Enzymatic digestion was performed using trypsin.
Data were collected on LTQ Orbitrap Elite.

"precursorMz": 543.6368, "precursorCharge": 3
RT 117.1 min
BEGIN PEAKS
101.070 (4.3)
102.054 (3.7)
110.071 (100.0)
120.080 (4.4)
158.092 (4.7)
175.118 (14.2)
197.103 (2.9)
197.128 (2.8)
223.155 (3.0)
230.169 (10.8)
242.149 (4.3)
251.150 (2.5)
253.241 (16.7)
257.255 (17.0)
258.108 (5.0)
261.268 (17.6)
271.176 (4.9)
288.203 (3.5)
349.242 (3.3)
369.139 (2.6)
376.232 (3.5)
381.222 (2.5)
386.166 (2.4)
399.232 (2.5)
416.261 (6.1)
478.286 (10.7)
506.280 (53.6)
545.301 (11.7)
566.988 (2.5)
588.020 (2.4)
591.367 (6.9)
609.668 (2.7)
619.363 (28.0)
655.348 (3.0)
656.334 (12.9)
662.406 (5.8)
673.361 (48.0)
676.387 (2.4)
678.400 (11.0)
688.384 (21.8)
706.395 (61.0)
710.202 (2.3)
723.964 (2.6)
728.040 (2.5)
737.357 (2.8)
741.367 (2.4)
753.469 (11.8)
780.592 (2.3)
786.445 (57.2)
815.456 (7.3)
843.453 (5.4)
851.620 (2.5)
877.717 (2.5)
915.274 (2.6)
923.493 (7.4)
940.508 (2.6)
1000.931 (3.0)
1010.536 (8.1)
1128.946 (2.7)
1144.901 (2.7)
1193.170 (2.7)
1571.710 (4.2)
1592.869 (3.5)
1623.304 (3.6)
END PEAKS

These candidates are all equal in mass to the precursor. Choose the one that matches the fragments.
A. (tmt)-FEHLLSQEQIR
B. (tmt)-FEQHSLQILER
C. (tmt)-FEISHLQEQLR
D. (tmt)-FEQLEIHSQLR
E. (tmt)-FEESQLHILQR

Chosen: C ((tmt)-FEISHLQEQLR).

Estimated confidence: 0.99
Fragment assignments: 175.118 -> y1+ | 288.203 -> y2+ | 416.261 -> y3+ | 545.301 -> y4+ | 673.361 -> y5+ | 786.445 -> y6+ | 1010.536 -> y8+ | 506.280 -> b2+ | 619.363 -> b3+ | 706.395 -> b4+ | 843.453 -> b5+ | 158.092 -> y1-NH3+ | 271.176 -> y2-NH3+ | 399.232 -> y3-NH3+ | 655.348 -> y5-H2O+ | 656.334 -> y5-NH3+ | 688.384 -> b4-H2O+ | 349.242 -> a1+ | 478.286 -> a2+ | 591.367 -> a3+ | 678.400 -> a4+ | 815.456 -> a5+ | 223.155 -> internal HL-CO | 242.149 -> internal LQ | 251.150 -> internal HL | 258.108 -> internal QE | 386.166 -> internal QEQ | 101.070 -> immonium Q | 102.054 -> immonium E | 110.071 -> immonium H | 120.080 -> immonium F | 230.169 -> whole tag